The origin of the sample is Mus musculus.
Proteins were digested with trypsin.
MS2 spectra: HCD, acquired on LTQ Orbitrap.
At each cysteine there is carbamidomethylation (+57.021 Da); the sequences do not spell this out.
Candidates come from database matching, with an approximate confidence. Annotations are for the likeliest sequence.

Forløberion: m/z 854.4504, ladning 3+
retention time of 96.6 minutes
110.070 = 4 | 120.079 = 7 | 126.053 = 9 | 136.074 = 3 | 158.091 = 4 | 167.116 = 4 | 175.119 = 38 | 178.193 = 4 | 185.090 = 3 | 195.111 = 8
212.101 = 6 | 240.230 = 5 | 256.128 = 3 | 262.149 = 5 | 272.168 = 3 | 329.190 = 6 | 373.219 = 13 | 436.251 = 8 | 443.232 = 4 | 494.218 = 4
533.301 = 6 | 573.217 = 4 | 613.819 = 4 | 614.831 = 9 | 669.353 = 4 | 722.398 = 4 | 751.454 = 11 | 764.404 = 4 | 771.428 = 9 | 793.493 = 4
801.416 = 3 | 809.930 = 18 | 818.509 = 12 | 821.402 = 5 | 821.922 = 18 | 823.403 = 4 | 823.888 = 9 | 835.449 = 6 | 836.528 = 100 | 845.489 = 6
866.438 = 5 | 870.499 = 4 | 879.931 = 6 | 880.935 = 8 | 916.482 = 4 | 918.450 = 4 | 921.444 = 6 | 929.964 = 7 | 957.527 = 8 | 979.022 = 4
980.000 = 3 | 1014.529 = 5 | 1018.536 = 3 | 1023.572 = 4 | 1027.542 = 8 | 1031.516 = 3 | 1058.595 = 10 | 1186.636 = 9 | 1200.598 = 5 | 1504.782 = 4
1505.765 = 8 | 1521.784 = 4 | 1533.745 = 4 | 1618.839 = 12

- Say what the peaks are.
  imm H	110.07
y1-NH3+	158.09
y1+	175.12
y2+	272.17
y3+	373.22
int. PPLQ	436.25
int. PPPLQ	533.30
y7+	771.43
y15-NH3++	801.42
y15++	809.93
y8+	870.50
y9+	957.53
y18++	979.02
y19-H2O++	1018.54
y19++	1027.54
y10+	1058.60
y11+	1186.64
y14-NH3+	1504.78
y14+	1521.78
y15+	1618.84

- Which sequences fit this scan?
  1. SEPPPPPLQPPTHQTSVGLLDTPR [99%]

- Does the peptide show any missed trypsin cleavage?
  No missed sites.

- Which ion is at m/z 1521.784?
  The m/z 1521.784 peak is y14+, meaning the last 14 residues (PTHQTSVGLLDTPR), charge 1+.